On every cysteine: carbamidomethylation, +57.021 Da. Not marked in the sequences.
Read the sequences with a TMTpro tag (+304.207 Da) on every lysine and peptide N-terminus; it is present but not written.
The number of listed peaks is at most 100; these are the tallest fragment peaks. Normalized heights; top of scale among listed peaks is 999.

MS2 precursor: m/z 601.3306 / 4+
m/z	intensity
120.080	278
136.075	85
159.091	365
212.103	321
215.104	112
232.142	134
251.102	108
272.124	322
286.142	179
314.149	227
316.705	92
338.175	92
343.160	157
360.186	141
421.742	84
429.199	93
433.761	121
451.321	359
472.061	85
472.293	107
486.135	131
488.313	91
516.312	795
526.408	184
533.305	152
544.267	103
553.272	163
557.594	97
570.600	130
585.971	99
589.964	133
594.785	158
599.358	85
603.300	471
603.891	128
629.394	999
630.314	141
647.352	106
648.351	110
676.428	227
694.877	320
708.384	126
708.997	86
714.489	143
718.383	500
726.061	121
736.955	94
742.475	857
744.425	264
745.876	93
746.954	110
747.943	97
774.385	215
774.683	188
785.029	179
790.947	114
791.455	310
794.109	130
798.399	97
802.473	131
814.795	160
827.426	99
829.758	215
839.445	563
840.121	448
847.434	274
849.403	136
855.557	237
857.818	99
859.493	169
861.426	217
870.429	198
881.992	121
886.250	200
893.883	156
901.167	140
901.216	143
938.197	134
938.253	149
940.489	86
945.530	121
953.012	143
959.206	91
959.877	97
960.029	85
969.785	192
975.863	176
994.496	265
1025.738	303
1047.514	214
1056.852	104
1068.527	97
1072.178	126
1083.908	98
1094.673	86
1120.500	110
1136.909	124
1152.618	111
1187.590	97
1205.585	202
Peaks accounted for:
ion	m/z
y(2)	232.142
y(5)	533.305
y(6)	647.352
y(7)	718.383
y(8)	847.434
y(9)	994.496
y(11)	1205.585
y(11) 2+	603.300
y(14) 2+	745.876
y(15) 2+	774.385
b(3)	516.312
b(4)	629.394
b(5)	742.475
b(6)	855.557
y(6)-NH3	630.314
y(11)-H2O	1187.590
y(11)-NH3 2+	594.785
a(3)	488.313
a(5)	714.489
internal GDV	272.124
internal LGD	286.142
internal GDVA	343.160
imm(F)	120.080
Peptide candidates: {"PGGLLLGDVAPNFEANTTVGR": 0.99}
Molecular formula: C100[13C]7H173N27[15N]2O33; Calculated monoisotopic mass: 2401.2926 Da; Mass error: +0.3 ppm; Intensity explained: 36%; Bonds covered: 12 of 20; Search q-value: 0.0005; Protein match: Peroxiredoxin-6 (PRDX6, P30041); Protein positions: 2-22; Protein's organism: Homo sapiens; Measured neutral mass: 2401.293 Da; Stretches of unproven order: P1-G3, D8-A10, P11-N12, T17-V19, G20-R21

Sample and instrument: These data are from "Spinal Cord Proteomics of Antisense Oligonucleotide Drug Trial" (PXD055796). Organism: Homo sapiens. The sample: run type: fraction series; material: spinal cord tissue; extract: high-pH reversed-phase peptide fraction; fraction: 06. The protein sample was treated with trypsin for digestion. Note that the data were acquired on Orbitrap Astral with HCD fragmentation.